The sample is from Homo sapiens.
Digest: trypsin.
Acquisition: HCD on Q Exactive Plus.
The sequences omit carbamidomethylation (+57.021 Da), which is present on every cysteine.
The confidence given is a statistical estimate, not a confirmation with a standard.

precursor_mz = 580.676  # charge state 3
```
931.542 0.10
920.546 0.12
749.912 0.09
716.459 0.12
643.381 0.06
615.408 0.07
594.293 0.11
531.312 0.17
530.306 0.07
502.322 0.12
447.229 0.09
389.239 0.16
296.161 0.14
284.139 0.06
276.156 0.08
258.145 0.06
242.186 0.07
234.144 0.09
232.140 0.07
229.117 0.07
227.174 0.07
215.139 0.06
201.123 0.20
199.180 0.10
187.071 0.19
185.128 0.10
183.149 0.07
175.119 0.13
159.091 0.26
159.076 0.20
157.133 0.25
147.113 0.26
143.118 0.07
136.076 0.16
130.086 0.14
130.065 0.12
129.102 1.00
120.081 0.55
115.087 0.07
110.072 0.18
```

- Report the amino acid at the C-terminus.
  K, lysine.

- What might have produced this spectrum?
  - LKPPTPWGFTLILEK	0.99

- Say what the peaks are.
  F immonium at 120.081 | y1-H2O at 129.102 | y1-NH3 at 130.086 | y1 at 147.113 | W immonium at 159.091 | b2 at 242.186 | y2-H2O at 258.145 | y2 at 276.156 | int(PPT) at 296.161 | y3 at 389.239 | y4 at 502.322 | y5 at 615.408 | y6 at 716.459 | y13++ at 749.912 | y8 at 920.546

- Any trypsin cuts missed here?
  No missed cleavages.